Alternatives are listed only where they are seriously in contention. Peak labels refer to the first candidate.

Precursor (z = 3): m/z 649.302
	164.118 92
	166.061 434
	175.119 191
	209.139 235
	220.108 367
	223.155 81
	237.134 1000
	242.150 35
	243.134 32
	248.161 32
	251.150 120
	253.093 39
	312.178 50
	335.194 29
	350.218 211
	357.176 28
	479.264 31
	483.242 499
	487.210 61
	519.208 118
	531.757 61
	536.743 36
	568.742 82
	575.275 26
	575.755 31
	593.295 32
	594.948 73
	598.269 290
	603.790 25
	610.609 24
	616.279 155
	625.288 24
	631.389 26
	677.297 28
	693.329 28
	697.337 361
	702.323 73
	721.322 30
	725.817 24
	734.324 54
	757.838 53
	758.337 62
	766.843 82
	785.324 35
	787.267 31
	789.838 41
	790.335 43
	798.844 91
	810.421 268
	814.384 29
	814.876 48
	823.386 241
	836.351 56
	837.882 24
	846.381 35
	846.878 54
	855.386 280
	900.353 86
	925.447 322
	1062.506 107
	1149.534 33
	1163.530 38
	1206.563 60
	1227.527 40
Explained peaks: 175.119 -> y1; 209.139 -> a2; 223.155 -> internal HL-CO; 237.134 -> b2; 243.134 -> internal LE; 251.150 -> internal HL; 253.093 -> internal HD; 312.178 -> y2; 350.218 -> b3; 357.176 -> internal LEN; 479.264 -> b4; 483.242 -> y4; 531.757 -> y9++; 568.742 -> b10++; 575.275 -> y10++; 598.269 -> y5; 603.790 -> y11++; 616.279 -> b11-H2O++; 625.288 -> b11++; 677.297 -> y12++; 697.337 -> y6; 702.323 -> y13-CH4SO++; 734.324 -> y13++; 766.843 -> y14-CH4SO++; 789.838 -> y14-H2O++; 790.335 -> y14-NH3++; 798.844 -> y14++; 810.421 -> y7; 823.386 -> y15-CH4SO++; 846.381 -> y15-H2O++; 846.878 -> y15-NH3++; 855.386 -> y15++; 925.447 -> y8; 1062.506 -> y9; 1149.534 -> y10; 1206.563 -> y11
Proposed sequence: VHLENM[Oxidation]GSHDIVDGNHR - 0.99
Mods: oxidation on M6
Elemental formula: C79H124N28O28S
Matched intensity: 73%
Stretches of unproven order: V1-H2, G14-N15

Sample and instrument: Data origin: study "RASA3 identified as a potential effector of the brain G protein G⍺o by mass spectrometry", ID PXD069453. This one is from Mus musculus. Conditions of this sample: material: whole brain lysate immunoprecipitate; treatment: anti-Gαo IP, GTPγS; dose: 100 µM nucleotide; extract: gel plug in-gel tryptic digest. For digestion, trypsin was used. The measurements used Q Exactive Plus as the mass spectrometer and HCD for fragmentation.